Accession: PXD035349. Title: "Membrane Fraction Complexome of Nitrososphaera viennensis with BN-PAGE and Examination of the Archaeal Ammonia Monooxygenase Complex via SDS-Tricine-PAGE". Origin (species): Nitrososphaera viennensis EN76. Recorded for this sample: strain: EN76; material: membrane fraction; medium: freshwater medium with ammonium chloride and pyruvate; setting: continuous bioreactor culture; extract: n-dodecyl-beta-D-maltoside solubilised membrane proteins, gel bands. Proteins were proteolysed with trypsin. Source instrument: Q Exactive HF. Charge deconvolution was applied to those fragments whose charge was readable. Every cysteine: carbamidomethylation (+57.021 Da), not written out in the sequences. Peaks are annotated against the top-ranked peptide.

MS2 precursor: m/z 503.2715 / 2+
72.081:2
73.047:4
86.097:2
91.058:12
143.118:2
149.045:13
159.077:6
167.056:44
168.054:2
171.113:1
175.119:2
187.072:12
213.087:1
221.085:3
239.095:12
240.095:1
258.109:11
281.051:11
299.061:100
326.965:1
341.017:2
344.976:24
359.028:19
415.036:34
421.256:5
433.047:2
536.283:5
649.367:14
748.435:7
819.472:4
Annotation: 72.081 imm(V) | 86.097 imm(L/I) | 159.077 a2 | 175.119 y1 | 187.072 b2 | 240.095 b3-H2O | 258.109 b3 | 421.256 y3 | 536.283 y4 | 649.367 y5 | 748.435 y6 | 819.472 y7
Best hit: DAAVIDFVR
Assignment confidence: 0.99
Modifications: none
Chemical formula: C45H72N12O14
Monoisotopic mass: 1004.5291 Da
Precursor mass error: -0.6 ppm
Matched intensity: 20%
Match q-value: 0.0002
Source protein: PBP domain-containing protein (NVIE_024530, A0A060HUD8)
Protein positions: 366-374
Protein's organism: Nitrososphaera viennensis
Neutral mass: 1004.528 Da